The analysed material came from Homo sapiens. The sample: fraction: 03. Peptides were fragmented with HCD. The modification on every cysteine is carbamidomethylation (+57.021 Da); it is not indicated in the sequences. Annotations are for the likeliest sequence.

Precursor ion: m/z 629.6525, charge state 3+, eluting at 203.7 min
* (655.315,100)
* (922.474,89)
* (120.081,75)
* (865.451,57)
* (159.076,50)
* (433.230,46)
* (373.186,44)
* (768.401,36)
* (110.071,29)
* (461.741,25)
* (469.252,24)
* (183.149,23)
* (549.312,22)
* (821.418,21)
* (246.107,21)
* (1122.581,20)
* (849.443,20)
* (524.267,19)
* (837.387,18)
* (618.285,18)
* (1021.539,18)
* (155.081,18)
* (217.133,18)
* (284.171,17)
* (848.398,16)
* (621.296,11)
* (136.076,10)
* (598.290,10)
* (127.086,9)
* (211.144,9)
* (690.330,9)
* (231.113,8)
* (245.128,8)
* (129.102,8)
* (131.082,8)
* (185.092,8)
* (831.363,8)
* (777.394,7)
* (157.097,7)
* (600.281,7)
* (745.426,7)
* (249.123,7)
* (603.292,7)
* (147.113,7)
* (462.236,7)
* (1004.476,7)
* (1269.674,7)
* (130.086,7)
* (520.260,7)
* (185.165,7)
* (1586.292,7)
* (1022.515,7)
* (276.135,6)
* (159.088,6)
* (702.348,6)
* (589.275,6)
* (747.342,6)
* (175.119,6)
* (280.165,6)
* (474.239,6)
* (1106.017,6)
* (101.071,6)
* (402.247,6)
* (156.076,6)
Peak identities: y_1 +K 147.113, y_2 +H 284.171, y_5 +GGA 469.252, y_6 +E 598.290, y_7 +G 655.315, y_8 +L 768.401, y_9 +P 865.451, y_9++ 433.230, y_10 +G 922.474, y_10++ 461.741, y_11 +V 1021.539, y_12 +T 1122.581, y_13 +F 1269.674, y_16++ +PFQ 821.418, b_2 +TG 159.076, b_3 +S 246.107, b_6 +PFQ 618.285, y_1-H2O 129.102, y_1-NH3 130.086, b_6-H2O 600.281, b_7-H2O 747.342, b_8-H2O 848.398, b_10-H2O 1004.476, a_2 131.082, internal GP-CO 127.086, internal GP 155.081, internal VG 157.097, internal PL-CO 183.149, internal SP 185.092, internal PL 211.144, internal PF-CO 217.133, internal FT-H2O 231.113, internal PF 245.128, internal FT 249.123, internal FQ 276.135, internal PFQ 373.186, imm. Q 101.071, imm. H 110.071, imm. F 120.081
Peptide: TGSPFQFTVGPLGEGGAHK, 99%
Mods: none | Calculated mass: 1885.9323 Da | Precursor error: +1.8 ppm | Explained intensity: 80% | Cleavages seen: 13 of 18 | From protein: Filamin-B (FLNB, O75369) | Precursor neutral mass: 1885.936 Da | Residues the ladder does not order: T1-G2, P4-Q6, G15-A17